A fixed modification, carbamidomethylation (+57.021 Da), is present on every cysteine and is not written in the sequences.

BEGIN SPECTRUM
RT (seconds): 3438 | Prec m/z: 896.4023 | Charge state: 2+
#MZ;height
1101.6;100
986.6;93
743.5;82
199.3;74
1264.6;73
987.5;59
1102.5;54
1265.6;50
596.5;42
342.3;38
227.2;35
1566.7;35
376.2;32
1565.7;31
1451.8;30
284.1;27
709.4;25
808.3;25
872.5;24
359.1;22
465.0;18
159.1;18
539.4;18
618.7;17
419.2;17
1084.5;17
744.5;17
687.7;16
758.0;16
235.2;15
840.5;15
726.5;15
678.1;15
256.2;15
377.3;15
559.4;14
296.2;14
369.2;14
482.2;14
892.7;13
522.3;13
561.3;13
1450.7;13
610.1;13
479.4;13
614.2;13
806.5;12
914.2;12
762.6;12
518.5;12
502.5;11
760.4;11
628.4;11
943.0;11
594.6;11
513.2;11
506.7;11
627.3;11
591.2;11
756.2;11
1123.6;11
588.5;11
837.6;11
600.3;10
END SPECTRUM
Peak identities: 359.1: y3 +SPR, 1264.6: y12, 1565.7: y15 +GED, 227.2: b2 +EP, 284.1: b3 +G, 872.5: b8, 806.5: y8-NH3, 199.3: a2, 256.2: a3, 1566.7: y15 isotope
Peptide: EPGEDCPSPQPAPASPR
Probability correct: 90%
Alternative assignments: n/a
Elemental formula: C74H114N22O28S
Calculated monoisotopic mass: 1790.7894 Da
Error: +0.4 ppm
Share of listed intensity explained: 23%
Cleavages seen: 5 of 16
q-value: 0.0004
Organism: Homo sapiens
Residues whose order the peaks leave open: E1-P2, E4-D5, C6-S8, P9-A14, S15-R17

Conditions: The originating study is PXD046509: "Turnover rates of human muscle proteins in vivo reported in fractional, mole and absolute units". Taxon: Homo sapiens. The sample: material: vastus lateralis muscle; clinical group: healthy, physically active; treatment: daily deuterium oxide (D2O) intake; time: day 8 of D2O intake. Digestion of the proteins employed trypsin. For these measurements the instrument was Q Exactive HF and fragmentation was done by HCD. MS2 resolution: low (0.5 m/z tolerance).